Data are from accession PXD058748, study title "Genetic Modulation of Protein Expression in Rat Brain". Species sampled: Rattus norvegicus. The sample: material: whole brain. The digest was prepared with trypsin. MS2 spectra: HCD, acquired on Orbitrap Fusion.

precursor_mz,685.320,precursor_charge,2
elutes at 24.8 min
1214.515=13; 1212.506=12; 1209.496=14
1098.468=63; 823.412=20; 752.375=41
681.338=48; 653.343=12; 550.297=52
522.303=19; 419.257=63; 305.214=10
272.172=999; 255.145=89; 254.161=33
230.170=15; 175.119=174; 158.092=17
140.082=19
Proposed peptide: (tmtpro)-NMMAAC(cam)DPR
ID confidence: firm
Modified residues: a TMTpro tag on the N-terminus and carbamidomethylation on C6; Formula: C48[13C]7H93N15[15N]2O17S3; Monoisotopic mass: 1368.6273 Da; Intensity explained: 96%; Bond coverage: 7 of 8
Fragment assignments: y2+ = 272.172; y1+ = 175.119; y2-NH3+ = 255.145; b7+ = 1098.468; b1+ = 419.257; b2+ = 550.297; b3+ = 681.338; b4+ = 752.375; y2-H2O+ = 254.161; b5+ = 823.412; a2+ = 522.303; y1-NH3+ = 158.092; a3+ = 653.343; whole tag = 305.214